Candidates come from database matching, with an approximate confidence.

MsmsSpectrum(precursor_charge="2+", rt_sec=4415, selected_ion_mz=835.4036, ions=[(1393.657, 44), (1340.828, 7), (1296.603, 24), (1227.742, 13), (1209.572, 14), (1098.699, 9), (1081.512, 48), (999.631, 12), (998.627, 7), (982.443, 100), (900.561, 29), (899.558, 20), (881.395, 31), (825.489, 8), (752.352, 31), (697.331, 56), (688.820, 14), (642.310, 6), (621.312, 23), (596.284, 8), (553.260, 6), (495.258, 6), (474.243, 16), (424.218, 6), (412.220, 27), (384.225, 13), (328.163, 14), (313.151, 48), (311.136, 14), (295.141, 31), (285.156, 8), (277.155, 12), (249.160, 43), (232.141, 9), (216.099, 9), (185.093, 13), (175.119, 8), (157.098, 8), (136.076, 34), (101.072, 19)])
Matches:
* YLPSQVTEMFNQGR: 99%
Modifications: none
Theoretical neutral mass: 1668.7930 Da
Precursor mass error: -0.2 ppm
Bond coverage: 11 of 13
Species: Homo sapiens
Observed mass: 1668.793 Da
Annotated peaks: 101.072 immonium Q; 136.076 immonium Y; 157.098 int PS-CO; 175.119 y1+; 185.093 int PS; 216.099 int SQ; 232.141 y2+; 249.160 a2+; 277.155 b2+; 295.141 int PSQ-H2O; 313.151 int PSQ; 412.220 int PSQV; 474.243 y4+; 596.284 y10-H2O++; 621.312 y5+; 642.310 int PSQVTE; 688.820 y12-NH3++; 697.331 y12++; 752.352 y6+; 881.395 y7+; 982.443 y8+; 1081.512 y9+; 1209.572 y10+; 1296.603 y11+; 1393.657 y12+

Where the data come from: Source organism: Homo sapiens. Sample details: material: kidney tissue; method: LC-MS/MS, Q Exactive HF. Fragmentation: HCD.